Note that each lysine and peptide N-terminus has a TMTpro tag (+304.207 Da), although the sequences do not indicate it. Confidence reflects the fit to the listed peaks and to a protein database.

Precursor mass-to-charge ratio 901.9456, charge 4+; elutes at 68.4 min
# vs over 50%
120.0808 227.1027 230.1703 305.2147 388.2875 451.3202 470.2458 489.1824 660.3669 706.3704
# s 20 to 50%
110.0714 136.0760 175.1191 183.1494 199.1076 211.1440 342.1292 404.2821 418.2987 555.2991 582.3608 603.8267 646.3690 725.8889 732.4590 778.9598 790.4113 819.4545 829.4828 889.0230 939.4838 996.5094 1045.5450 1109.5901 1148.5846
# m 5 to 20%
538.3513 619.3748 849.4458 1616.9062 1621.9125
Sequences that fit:
- YREAN[Deamidated]GLPIMESNCFDPSKIQLPEDE	85%
- none of these	15%
Modified residues: deamidation on N5
Monoisotopic mass: 3603.7722 Da
Intensity explained: 42%
Source protein: NADH dehydrogenase [ubiquinone] 1 beta subcomplex subunit 11, mitochondrial (NDUFB11, Q9NX14)
Organism: Homo sapiens
Ions assigned: 489.1824 = y4; 939.4838 = b5; 470.2458 = b5²⁺; 996.5094 = b6; 1109.5901 = b7; 555.2991 = b7²⁺; 603.8267 = b8²⁺; 660.3669 = b9²⁺; 725.8889 = b10²⁺; 790.4113 = b11²⁺; 342.1292 = int(PED); 120.0808 = immonium F; 136.0760 = immonium Y; 305.2147 = tag ion

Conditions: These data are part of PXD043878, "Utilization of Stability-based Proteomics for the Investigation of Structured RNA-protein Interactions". Organism: Homo sapiens. Experimental condition: strain: LNCaP; material: nuclear lysate. Digestion protease: trypsin. Acquired on Orbitrap Exploris 480 with HCD.